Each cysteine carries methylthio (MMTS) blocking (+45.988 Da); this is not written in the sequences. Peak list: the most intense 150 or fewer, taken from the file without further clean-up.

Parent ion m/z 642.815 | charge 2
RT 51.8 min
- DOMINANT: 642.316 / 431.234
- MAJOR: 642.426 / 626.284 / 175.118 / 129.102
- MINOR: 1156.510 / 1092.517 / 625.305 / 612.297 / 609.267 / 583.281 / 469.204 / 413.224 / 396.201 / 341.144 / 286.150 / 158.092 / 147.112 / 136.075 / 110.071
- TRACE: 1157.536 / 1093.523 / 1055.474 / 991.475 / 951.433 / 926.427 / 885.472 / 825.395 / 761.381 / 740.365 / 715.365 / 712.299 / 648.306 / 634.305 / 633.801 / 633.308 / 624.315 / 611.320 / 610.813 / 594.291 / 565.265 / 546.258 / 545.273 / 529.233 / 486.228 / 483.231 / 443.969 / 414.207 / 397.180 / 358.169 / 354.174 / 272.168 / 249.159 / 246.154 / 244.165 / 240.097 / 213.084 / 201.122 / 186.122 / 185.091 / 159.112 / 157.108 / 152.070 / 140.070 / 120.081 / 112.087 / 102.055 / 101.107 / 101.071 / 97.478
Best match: KTETLM[Oxidation]ENFR
Posterior probability: 0.99
Intensity explained: 17%
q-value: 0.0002
Taxon: Saccharomyces cerevisiae
Observed mass: 1283.615 Da
Fragment matches:
175.12: y1
1092.52: y9-CH4SO
1156.51: y9
158.09: y1-NH3
1055.47: y8
112.09: immonium R-NH3
101.11: a1
102.06: immonium E
634.31: p-NH3²⁺
991.48: y8-CH4SO
712.30: y5
1093.52: y9-CH4SO+i
648.31: y5-CH4SO
761.38: y6-CH4SO
633.80: p-H2O²⁺
610.81: p-CH4SO²⁺
565.27: y4
825.40: y6
120.08: immonium F
926.43: y7
157.11: y1-H2O

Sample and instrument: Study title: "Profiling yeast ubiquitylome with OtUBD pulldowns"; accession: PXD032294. In terms of species, the sample is from Saccharomyces cerevisiae. The sample: material: whole cell lysate, affinity pulldown eluate; medium: YPD; time: mid-exponential phase. The proteins underwent trypsin digestion. Data were collected on Q Exactive.